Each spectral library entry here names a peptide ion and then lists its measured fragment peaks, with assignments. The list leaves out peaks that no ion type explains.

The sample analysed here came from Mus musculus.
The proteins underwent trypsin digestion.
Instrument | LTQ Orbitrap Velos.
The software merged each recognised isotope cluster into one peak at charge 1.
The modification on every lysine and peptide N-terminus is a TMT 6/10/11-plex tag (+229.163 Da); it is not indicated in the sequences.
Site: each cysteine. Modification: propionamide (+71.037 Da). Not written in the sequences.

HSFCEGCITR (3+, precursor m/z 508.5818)
102.055 12 Imm-E
110.071 16 Imm-H
120.081 72 Imm-F
175.119 18 y1
184.119 9 b1^2
230.171 17 whole tag
259.140 10 y2-NH3
276.167 18 y2
301.169 9 b3^2
367.230 39 b1
389.251 24 y3
436.251 17 b2-H2O
454.262 82 b2
563.299 19 y4
573.336 41 a3
583.320 14 b3-H2O
601.331 56 b3
620.319 100 y5
731.354 13 y6-H2O
747.383 20 a4
749.363 72 y6
775.377 12 b4
923.409 55 y7
Probability correct: 99%

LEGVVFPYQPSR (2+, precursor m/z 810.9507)
101.071 7 Imm-Q
120.081 29 Imm-F
158.093 7 y1-NH3
175.119 32 y1
230.171 100 whole tag
233.129 14 internal PY-CO
245.125 13 y2-NH3
261.124 12 internal PY
315.260 32 a1
342.177 39 y3-NH3
343.255 30 b1
359.204 26 y3
389.183 26 internal PYQ
444.302 11 a2
470.237 6 y4-NH3
472.299 29 b2
529.319 35 b3
536.253 8 internal FPYQ
600.392 25 a4
628.388 66 b4
699.459 8 a5
727.457 86 b5
730.356 11 y6-NH3
747.380 37 y6
874.525 66 b6
894.448 22 y7
993.521 26 y8
1092.592 7 y9
1134.644 11 b8
1149.608 45 y10
1278.651 39 y11
1620.900 79 prec
Probability correct: 99%